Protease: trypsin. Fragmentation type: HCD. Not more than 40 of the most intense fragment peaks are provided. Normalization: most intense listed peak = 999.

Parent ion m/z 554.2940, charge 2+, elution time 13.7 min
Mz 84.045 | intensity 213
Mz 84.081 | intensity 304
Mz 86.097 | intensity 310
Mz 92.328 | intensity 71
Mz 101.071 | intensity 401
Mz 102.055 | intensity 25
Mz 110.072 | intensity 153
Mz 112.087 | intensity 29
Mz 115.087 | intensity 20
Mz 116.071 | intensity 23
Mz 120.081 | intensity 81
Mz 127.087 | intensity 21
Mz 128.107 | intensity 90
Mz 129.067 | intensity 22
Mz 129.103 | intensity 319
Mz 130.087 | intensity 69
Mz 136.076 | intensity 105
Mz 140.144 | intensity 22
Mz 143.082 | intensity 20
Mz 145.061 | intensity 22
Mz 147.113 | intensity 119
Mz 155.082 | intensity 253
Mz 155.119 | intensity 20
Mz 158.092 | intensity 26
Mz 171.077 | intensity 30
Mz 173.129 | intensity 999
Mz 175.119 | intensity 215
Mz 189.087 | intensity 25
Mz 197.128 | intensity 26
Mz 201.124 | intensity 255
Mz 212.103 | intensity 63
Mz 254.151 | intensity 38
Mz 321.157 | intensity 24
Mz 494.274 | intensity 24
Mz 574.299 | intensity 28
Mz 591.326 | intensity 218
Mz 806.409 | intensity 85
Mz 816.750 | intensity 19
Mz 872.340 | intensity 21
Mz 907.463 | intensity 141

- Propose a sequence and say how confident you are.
  TVTSQPGVYR
How sure: 0.99
Close rivals: n/a

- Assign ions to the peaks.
  a2	173.129
immonium Q	101.071
b2	201.124
internal PG	155.082
y5	591.326
y1	175.119
immonium Q-NH3	84.045
y8	907.463
immonium Y	136.076
y7	806.409
internal PGV	254.151
internal TS-H2O	171.077
immonium R-NH3	112.087
y5-NH3	574.299
y1-NH3	158.092
internal TS	189.087
y4	494.274
y2-NH3	321.157
internal PG-CO	127.087